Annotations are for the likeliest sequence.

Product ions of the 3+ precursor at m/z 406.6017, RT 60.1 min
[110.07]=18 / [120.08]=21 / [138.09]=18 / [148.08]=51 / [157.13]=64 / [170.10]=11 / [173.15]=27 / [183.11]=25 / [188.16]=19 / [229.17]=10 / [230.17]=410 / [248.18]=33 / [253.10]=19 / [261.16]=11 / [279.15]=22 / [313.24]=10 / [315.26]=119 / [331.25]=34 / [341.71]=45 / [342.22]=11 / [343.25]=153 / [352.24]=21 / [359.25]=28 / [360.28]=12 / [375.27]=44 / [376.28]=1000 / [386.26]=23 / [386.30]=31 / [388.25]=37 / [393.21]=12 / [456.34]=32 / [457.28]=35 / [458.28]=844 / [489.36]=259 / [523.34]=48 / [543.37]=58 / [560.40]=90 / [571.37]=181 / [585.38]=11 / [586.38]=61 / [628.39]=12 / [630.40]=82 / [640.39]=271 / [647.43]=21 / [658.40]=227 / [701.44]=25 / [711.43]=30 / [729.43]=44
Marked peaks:
m/z 230.17: tag ion
m/z 315.26: a1
m/z 343.25: b1
m/z 359.25: y1-NH3
m/z 376.28: y1
m/z 458.28: b2
m/z 489.36: y2
m/z 543.37: a3
m/z 560.40: y3
m/z 571.37: b3
m/z 630.40: y4-NH3
m/z 640.39: b4-H2O
m/z 647.43: y4
m/z 658.40: b4
m/z 701.44: a5
m/z 711.43: b5-H2O
m/z 729.43: b5
Peptide matches:
1. [TMT6plex]-IDLSAIK[TMT6plex]	highly likely, 90%
Mods: a TMT 6/10/11-plex tag on the N-terminus and a TMT 6/10/11-plex tag on K7 | Monoisotopic mass: 1216.7797 Da | Error: +3.0 ppm | Intensity explained: 82% | Bond coverage: 6 of 6 | Residues whose order the peaks leave open: none

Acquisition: organism=Mus musculus. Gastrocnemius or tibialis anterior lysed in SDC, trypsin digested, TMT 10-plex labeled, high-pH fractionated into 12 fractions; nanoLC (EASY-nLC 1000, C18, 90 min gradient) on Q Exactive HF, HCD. Conditions of this sample: material: skeletal muscle. The digestion used trypsin. The experiment used Q Exactive HF as its mass spectrometer.